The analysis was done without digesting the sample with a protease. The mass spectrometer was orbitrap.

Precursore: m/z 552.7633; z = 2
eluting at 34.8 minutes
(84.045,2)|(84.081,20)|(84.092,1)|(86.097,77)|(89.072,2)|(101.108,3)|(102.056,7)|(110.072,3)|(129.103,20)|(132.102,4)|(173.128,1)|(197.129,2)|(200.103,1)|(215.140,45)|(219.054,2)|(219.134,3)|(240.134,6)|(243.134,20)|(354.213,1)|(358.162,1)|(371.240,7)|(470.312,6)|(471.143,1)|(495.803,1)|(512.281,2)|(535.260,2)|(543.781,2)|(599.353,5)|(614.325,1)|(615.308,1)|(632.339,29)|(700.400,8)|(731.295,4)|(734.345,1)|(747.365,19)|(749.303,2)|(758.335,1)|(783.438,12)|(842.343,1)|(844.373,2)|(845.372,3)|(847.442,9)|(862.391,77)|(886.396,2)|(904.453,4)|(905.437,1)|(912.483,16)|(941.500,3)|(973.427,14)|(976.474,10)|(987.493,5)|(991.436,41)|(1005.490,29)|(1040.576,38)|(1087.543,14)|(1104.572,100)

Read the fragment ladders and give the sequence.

Precursor: m/z 552.7633; charge: 2+; neutral mass: 1103.512 Da.

In the y series, reading runs from the C-terminus and begins at water plus a proton (19.018):
y1 132.102: +113.084 = L/I
y2 219.134: +87.032 = S
y? 632.339: +413.205 = an unassigned stretch
y? 747.365: +115.026 = D
y? 862.391: +115.026 = D
y? 991.436: +129.045 = E
Intact peptide (MH+) less the final y ion: 113.08 = L/I

b ladder from the N-terminus, baseline proton = 1.007:
b2 243.134: +242.127 = possibly E + L/I, or K + N (order not shown)
b3 358.162: +115.028 = D
b? 758.335: +400.173 = an unassigned stretch
b? 886.396: +128.061 = Q
b? 973.427: +87.031 = S
Spacing between the final b ion and MH+ minus water: 113.08 = L/I

From b 758.335, y 632.339 and the neutral mass: 285.15 = possibly E + R, or V + W (order not shown)

Together the steps give LEDD[285.15]QSL, with each open stretch written as its mass. Any L could be I.

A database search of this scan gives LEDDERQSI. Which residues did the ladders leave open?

The gap of 285.15 is ER, calculated 285.144.
Whole peptide: calculated 1103.509 Da, measured 1103.512.

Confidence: secure, 99%
Assignments: imm(E-H2O) 84.045 | imm(L/I) 86.097 | imm(E) 102.056 | y1+ 132.102 | a2+ 215.140 | y2+ 219.134 | b2+ 243.134 | b3+ 358.162 | y5-H2O+ 614.325 | y5-NH3+ 615.308 | y5+ 632.339 | y6+ 747.365 | b6+ 758.335 | y7-H2O+ 844.373 | y7-NH3+ 845.372 | y7+ 862.391 | b7+ 886.396 | b8+ 973.427 | y8+ 991.436
Apparently also in the isolation window: KEM(ox)TEVPRV, 2+, precursor 552.79. Ions: y3+ 371.240 | y4+ 470.312 | y5+ 599.353 | y6+ 700.400 | b6+ 734.345 | y7+ 847.442 | y8+ 976.474 | b8+ 987.493